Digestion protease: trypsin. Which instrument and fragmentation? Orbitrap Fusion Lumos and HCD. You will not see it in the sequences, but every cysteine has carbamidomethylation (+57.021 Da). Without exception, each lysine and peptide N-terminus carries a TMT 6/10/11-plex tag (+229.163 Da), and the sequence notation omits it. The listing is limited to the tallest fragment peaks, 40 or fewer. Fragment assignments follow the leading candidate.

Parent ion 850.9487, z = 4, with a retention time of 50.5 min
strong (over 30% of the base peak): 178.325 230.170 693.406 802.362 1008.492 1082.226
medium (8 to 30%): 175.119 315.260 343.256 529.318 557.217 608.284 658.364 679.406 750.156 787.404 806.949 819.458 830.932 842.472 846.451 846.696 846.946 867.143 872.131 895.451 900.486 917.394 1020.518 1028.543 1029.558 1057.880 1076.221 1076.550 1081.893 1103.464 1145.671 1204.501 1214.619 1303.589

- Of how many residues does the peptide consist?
  24 residues long.

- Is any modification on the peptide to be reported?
  No, nothing to report.

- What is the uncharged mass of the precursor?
  Using (m/z − 1.00728) × 4, the mass is 3399.766 Da.

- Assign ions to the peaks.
  175.12 y1 +R
608.28 y6
802.36 y8 +GH
917.39 y9 +D
1103.46 y10 +W
1204.50 y11 +T
1303.59 y12 +V
830.93 y13++ +K
895.45 y14++ +E
1008.49 y16++ +PE
872.13 y19+++ +IQK
343.26 b1 +I
529.32 b3 +GE
658.36 b4 +E
787.40 b5 +E
900.49 b6 +I
1028.54 b7 +Q
693.41 b8++ +K
867.14 b16+++
1076.22 b23+++
315.26 a1
846.45 precursor-H2O++++
846.70 precursor-NH3++++
230.17 tag ion
846.95 precursor-NH3++++ M+1
1076.55 b23+++ M+1

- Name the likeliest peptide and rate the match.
  IGEEEIQKPEEKVTWDGHSGSMAR (confidence 0.99)

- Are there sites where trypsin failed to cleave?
  The peptide has 1, after K12.

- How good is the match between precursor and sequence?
  Compared with the calculated m/z (850.9498), the error amounts to -1.3 ppm.